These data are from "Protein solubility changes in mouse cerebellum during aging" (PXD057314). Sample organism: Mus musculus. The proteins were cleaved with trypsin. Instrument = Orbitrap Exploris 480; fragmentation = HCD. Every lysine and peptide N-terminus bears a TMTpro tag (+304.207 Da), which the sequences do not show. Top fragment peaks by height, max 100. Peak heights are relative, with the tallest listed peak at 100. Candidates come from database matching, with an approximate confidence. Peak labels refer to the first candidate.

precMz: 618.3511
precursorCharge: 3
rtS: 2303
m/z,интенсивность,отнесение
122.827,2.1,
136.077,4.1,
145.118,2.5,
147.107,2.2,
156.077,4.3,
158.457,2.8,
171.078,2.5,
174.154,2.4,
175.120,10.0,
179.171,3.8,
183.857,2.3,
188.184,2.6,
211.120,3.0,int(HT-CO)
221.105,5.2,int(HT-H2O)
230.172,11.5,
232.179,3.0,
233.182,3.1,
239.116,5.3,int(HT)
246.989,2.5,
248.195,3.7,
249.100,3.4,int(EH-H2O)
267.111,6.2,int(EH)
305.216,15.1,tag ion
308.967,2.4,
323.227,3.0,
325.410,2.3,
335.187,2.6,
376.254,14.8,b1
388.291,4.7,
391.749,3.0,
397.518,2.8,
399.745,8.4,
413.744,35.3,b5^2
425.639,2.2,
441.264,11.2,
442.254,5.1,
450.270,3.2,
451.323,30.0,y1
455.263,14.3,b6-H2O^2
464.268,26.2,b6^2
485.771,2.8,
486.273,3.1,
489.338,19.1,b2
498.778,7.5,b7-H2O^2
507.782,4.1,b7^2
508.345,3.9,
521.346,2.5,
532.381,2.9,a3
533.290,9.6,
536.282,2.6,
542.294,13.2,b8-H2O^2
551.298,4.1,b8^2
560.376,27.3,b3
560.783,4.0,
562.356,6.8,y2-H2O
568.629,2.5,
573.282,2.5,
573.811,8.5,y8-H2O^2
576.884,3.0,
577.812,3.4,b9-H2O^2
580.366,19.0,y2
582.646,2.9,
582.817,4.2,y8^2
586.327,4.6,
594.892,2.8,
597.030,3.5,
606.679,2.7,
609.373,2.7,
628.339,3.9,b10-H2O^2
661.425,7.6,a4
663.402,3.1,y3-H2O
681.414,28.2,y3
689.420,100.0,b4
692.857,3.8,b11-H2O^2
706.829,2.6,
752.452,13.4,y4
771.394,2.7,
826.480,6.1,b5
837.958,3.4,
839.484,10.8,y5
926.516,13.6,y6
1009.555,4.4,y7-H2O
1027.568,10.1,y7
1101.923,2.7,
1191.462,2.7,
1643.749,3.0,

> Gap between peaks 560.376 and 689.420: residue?
They sit 129.044 apart, and that matches glutamate (E) (residue mass 129.043).

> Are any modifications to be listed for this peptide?
Nope.

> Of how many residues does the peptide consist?
Its length is 12 residues.

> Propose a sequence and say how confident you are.
#1 ALAEHTSSATEK (99%)

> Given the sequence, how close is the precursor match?
Against the calculated m/z of 618.3469, the error is +6.9 ppm.

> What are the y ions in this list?
y1, y2, y3, y4, y5, y6, y7 and y8.

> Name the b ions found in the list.
b1, b2, b3, b4, b5, b6, b7 and b8.